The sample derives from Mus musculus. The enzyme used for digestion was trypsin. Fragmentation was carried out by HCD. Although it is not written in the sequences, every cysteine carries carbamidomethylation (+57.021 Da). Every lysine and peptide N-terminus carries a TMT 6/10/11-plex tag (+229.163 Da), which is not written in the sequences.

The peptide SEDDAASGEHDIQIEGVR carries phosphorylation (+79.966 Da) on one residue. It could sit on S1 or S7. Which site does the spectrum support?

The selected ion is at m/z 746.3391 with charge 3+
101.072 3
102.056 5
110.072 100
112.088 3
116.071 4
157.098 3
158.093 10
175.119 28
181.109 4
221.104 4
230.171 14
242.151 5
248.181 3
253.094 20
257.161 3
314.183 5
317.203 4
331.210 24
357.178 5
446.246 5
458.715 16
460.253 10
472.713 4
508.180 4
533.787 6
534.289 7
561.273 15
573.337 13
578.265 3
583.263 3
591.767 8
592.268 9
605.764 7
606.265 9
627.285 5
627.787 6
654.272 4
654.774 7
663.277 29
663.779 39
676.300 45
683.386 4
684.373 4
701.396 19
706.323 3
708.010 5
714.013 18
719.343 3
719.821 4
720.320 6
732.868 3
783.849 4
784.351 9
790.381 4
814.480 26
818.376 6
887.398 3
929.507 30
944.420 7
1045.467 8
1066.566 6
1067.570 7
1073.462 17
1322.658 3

Localization to S7 is in line with b3 at 561.273, b4 at 676.300 and b6 at 818.376; localization to S1 is not. Assigned site S7: SEDDAAS[Phospho]GEHDIQIEGVR.

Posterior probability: 99%
Marked peaks: 101.07 [immonium Q], 102.06 [immonium E], 110.07 [immonium H], 112.09 [immonium R-NH3], 157.10 [int GV], 158.09 [y1-NH3], 175.12 [y1], 230.17 [tag ion], 242.15 [int IQ], 253.09 [int HD], 257.16 [y2-NH3], 314.18 [y3-NH3], 317.20 [b1], 331.21 [y3], 357.18 [int DIQ], 446.25 [b2], 460.25 [y4], 533.79 [y9(2+)], 534.29 [y9(2+) iso1], 561.27 [b3], 573.34 [y5], 605.76 [b10-H3PO4(2+)], 606.27 [b10-H3PO4(2+) iso1], 663.28 [b11-H3PO4(2+)], 663.78 [b11-H3PO4(2+) iso1], 676.30 [b4], 683.39 [y6-H2O], 684.37 [y6-NH3], 701.40 [y6], 719.82 [b12-H3PO4(2+)], 720.32 [b12-H3PO4(2+) iso1], 783.85 [b13-H3PO4(2+)], 790.38 [a6], 814.48 [y7], 818.38 [b6], 887.40 [b7-H3PO4], 929.51 [y8], 944.42 [b8-H3PO4], 1066.57 [y9], 1067.57 [y9 iso1], 1073.46 [b9-H3PO4]